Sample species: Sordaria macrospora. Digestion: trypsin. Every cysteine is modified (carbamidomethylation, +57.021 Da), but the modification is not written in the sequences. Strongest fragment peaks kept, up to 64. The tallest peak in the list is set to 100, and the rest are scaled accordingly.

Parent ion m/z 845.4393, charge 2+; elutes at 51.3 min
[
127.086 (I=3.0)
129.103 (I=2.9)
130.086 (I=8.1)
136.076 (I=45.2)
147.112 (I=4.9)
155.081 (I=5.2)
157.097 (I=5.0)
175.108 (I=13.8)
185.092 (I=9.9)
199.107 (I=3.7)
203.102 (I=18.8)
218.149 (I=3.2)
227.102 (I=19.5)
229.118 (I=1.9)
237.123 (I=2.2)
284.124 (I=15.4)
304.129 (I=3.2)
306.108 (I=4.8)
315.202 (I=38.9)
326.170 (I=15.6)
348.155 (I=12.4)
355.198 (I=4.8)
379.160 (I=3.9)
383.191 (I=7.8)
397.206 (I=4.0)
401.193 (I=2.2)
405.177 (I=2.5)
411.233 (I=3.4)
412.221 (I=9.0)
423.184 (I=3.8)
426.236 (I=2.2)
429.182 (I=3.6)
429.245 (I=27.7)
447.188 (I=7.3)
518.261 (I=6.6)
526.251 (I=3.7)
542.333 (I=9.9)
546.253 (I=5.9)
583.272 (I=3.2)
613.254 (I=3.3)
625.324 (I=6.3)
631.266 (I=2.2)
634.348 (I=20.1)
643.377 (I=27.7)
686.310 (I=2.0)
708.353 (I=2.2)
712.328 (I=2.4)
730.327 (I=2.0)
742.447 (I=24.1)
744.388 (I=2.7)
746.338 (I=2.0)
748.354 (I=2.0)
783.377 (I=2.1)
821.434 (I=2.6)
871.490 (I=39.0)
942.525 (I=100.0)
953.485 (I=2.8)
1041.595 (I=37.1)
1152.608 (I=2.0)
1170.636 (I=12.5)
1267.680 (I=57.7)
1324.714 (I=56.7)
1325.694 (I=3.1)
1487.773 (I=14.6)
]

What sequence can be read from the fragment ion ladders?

The neutral mass calculated from the precursor m/z 845.4393 and charge 2+ is 1688.864 Da.

Starting from water plus a proton (19.018), the y series reads from the C-terminus:
y1 147.112: +128.094 = K
y2 218.149: +71.037 = A
y3 315.202: +97.053 = P
y4 429.245: +114.043 = N
y5 542.333: +113.088 = L/I
y6 643.377: +101.044 = T
y7 742.447: +99.070 = V
y8 871.490: +129.043 = E
y9 942.525: +71.035 = A
y10 1041.595: +99.070 = V
y11 1170.636: +129.041 = E
y12 1267.680: +97.044 = P
y13 1324.714: +57.034 = G
y14 1487.773: +163.059 = Y
From the last y ion up to MH+: 202.10 = perhaps T + T

b-ion series, N-terminus onward, starting at 1.007 (a proton):
b2 203.102: +202.095 = a gap, perhaps A + M, or T + T
b4 423.184: +220.082 = a gap, perhaps G + Y
b(n) 748.354: +325.170 = a gap of unknown composition

Result: <gap 202.095>YGPEVAEVTLNPAK, incomplete where a mass is shown. Read L as L or I.

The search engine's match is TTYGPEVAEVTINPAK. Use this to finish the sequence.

TT accounts for the 202.095 gap (calc. 202.095).
Whole peptide: calculated 1688.862 Da, measured 1688.864.

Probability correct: 99%
Marked peaks:
127.09	internal GP-CO
129.10	y1-H2O
130.09	y1-NH3
136.08	Imm-Y
147.11	y1
155.08	internal GP
175.11	a2
185.09	b2-H2O
199.11	internal PE-CO
203.10	b2
218.15	y2
227.10	internal PE
229.12	internal EV
284.12	internal GPE
315.20	y3
326.17	internal PEV
348.16	b3-H2O
383.19	internal GPEV
397.21	internal PEVA
405.18	b4-H2O
411.23	y4-H2O
412.22	y4-NH3
423.18	b4
426.24	internal TINP
429.25	y4
447.19	internal YGPE
526.25	internal PEVAE
542.33	y5
631.27	b6-H2O
634.35	y12++
643.38	y6
742.45	y7
744.39	y14++
748.35	b7
871.49	y8
942.53	y9
1041.60	y10
1170.64	y11
1267.68	y12
1324.71	y13
1487.77	y14